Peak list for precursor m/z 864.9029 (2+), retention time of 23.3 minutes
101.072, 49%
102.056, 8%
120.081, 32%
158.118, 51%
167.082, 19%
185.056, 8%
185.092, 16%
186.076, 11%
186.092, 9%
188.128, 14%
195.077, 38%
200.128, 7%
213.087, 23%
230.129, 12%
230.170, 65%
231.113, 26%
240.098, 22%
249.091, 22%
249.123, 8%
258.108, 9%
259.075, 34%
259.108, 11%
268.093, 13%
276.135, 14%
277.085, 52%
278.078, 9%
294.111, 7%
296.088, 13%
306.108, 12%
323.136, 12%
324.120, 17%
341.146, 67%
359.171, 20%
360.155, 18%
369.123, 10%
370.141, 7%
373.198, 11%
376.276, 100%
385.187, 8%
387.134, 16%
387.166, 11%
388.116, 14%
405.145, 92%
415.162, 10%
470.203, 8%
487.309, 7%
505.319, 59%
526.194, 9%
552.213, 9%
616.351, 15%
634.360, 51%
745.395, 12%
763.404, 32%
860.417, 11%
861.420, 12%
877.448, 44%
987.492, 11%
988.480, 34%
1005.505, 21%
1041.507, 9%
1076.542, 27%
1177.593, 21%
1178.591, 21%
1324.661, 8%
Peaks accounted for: y1 = 376.28; y2 = 505.32; y3 = 634.36; y4 = 763.40; y5 = 877.45; y6 = 1005.51; y7 = 1076.54; y8 = 1177.59; y9 = 1324.66; b2 = 277.09; b3 = 405.15; b4 = 552.21; y2-H2O = 487.31; y3-H2O = 616.35; y4-H2O = 745.40; y5-NH3 = 860.42; y6-H2O = 987.49; y6-NH3 = 988.48; b2-CH4SO = 213.09; b2-H2O = 259.08; b3-CH4SO = 341.15; b3-H2O = 387.13; b3-NH3 = 388.12; a2 = 249.09; FT-H2O internal = 231.11; EQ-H2O internal = 240.10; FT internal = 249.12; EQ internal = 258.11; QF internal = 276.14; Imm-Q = 101.07; Imm-E = 102.06; Imm-F = 120.08; intact tag = 230.17; y5-NH3 13C = 861.42; y8 13C = 1178.59
Sequences that fit:
1. M(ox)EQFTAQNEEEK(tmt) (prob. 0.99)
Calculated mass: 1727.7875 Da
Backbone bonds with an ion: 10 of 11
From protein: Synaptopodin-2 (Synpo2, Q91YE8)
Location: 495-506
Protein's organism: Mus musculus
Order not shown by the fragments: M1-E2

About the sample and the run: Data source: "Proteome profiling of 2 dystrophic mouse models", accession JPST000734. The sample was taken from Mus musculus. Experimental condition: strain: C57BL/6 background; material: tibialis anterior muscle; health: mixed: healthy and Duchenne muscular dystrophy models; multiplexed genotypes: wild type, mdx, mdx52 (3 mice each); fraction: IEF fraction 26. The proteins underwent trypsin digestion. Which instrument and fragmentation? Q Exactive and HCD.